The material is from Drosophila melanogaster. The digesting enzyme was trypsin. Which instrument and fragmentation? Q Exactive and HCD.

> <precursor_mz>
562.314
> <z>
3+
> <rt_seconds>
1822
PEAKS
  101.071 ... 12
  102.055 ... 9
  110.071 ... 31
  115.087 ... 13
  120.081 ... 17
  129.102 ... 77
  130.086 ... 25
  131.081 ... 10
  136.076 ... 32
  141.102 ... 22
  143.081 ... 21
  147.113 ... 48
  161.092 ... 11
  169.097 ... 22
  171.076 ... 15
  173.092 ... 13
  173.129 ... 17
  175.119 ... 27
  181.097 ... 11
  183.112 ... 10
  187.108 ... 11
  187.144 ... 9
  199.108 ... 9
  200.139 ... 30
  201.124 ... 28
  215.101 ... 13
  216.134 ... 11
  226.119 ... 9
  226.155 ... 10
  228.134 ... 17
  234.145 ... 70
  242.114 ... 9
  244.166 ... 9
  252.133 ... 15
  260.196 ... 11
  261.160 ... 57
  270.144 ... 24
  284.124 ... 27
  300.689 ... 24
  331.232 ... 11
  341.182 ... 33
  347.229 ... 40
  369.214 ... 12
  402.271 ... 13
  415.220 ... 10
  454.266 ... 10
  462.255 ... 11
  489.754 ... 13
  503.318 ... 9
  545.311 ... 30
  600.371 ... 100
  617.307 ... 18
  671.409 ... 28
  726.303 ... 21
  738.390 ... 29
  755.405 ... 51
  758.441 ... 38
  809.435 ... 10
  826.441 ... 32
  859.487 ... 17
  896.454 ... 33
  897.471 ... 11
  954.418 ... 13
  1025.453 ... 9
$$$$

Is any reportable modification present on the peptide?
No reportable modification.

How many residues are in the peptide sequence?
19 residues long.

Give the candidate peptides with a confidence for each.
KPATVSGGGATSAPTAALK [confident]

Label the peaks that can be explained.
mz,ion
147.113,y(1)
260.196,y(2)
331.232,y(3)
402.271,y(4)
503.318,y(5)
600.371,y(6)
300.689,y(6)++
671.409,y(7)
758.441,y(8)
859.487,y(9)
226.155,b(2)
755.405,b(9)
826.441,b(10)
129.102,y(1)-H2O
130.086,y(1)-NH3
341.182,b(8)-NH3++
252.133,internal-PAT-H2O
270.144,internal-PAT
369.214,internal-PATV
454.266,internal-PTAAL

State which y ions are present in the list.
y1, y2, y3, y4, y5, y6, y7, y8 and y9.